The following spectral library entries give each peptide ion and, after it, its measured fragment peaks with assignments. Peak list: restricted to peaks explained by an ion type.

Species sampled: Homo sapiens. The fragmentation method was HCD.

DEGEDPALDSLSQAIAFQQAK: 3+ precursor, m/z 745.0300
120.081 7 imm F
169.097 7 int PA
185.129 7 int AL
216.098 21 int SQ
217.082 34 a2
218.150 7 y2
245.077 49 b2
276.135 7 int FQ
302.099 26 b3
329.180 6 y3-NH3
346.208 8 y3
397.209 28 int DPAL
431.140 11 b4
456.255 7 y4-H2O
457.240 8 y4-NH3
474.268 9 y4
484.243 7 int PALDS
528.160 6 b5-H2O
546.168 10 b5
621.338 65 y5
692.371 100 y6
714.260 19 b7
805.456 62 y7
827.345 27 b8
876.494 43 y8
942.364 7 b9
1011.386 9 b10-H2O
1029.409 19 b10
1091.579 22 y10
How sure: very likely

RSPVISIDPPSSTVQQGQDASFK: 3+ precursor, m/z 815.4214
129.102 7 y1-H2O
147.113 8 y1
185.092 6 int SP
282.145 8 int PPS
294.181 9 y2
316.150 6 int SID
381.213 11 y3
397.171 5 int DPPS
440.262 8 b4
452.249 9 y4
483.274 5 b9++
525.348 5 a5
553.345 28 b5
567.277 6 y5
640.377 13 b6
725.466 9 a7
752.356 17 y7
753.460 17 b7
780.370 5 y15-NH3++
788.881 19 y15++
863.389 8 y8-NH3
868.487 100 b8
880.411 7 y8
991.445 11 y9-NH3
1008.468 14 y9
1107.536 9 y10
1479.706 8 y14
How sure: near certain